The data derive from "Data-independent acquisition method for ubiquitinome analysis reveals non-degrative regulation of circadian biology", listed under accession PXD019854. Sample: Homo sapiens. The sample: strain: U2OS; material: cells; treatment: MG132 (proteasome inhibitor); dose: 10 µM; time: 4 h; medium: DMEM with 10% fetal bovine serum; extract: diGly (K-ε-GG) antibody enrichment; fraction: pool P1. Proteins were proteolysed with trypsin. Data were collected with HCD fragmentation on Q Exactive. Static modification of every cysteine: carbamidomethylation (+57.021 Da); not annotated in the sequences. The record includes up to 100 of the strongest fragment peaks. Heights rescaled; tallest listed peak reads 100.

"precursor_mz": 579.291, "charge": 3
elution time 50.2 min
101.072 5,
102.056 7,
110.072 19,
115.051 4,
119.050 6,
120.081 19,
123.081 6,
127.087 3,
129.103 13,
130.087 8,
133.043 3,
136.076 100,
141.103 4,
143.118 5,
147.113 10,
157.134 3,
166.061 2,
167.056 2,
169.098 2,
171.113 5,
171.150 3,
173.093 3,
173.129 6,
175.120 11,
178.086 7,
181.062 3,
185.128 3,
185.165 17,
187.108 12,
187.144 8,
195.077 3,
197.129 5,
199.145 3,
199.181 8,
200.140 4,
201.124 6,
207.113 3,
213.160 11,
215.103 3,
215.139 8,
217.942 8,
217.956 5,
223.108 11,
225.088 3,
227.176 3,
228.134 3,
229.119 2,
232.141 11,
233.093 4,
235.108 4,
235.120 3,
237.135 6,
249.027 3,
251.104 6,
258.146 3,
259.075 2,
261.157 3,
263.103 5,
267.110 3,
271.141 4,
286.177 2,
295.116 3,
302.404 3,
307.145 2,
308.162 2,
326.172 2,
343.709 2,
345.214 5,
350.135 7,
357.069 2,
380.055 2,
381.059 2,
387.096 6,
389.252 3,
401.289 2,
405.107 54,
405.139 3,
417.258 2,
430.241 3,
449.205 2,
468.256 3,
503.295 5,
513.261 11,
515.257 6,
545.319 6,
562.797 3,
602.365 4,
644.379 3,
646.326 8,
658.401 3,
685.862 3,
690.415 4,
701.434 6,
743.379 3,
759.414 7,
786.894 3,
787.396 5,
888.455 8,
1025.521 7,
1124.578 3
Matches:
1. YSDFVVHEIGK[GG]DGR: very likely
Mods: a diglycine remnant of ubiquitin on K11
Share of listed intensity explained: 39%
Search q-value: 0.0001
Protein: Pseudouridylate synthase 7 homolog (PUS7, Q96PZ0)
Ion assignments: 175.12 is y(1), 232.14 is y(2), 646.33 is y(5), 759.41 is y(6), 888.46 is y(7), 1025.52 is y(8), 513.26 is y(8) 2+, 1124.58 is y(9), 562.80 is y(9) 2+, 685.86 is y(11) 2+, 743.38 is y(12) 2+, 786.89 is y(13) 2+, 251.10 is b(2), 233.09 is b(2)-H2O, 223.11 is a(2), 350.14 is internal-SDF, 449.21 is internal-SDFV, 102.06 is immonium E, 110.07 is immonium H, 120.08 is immonium F, 136.08 is immonium Y, 787.40 is y(13) 2+ isotope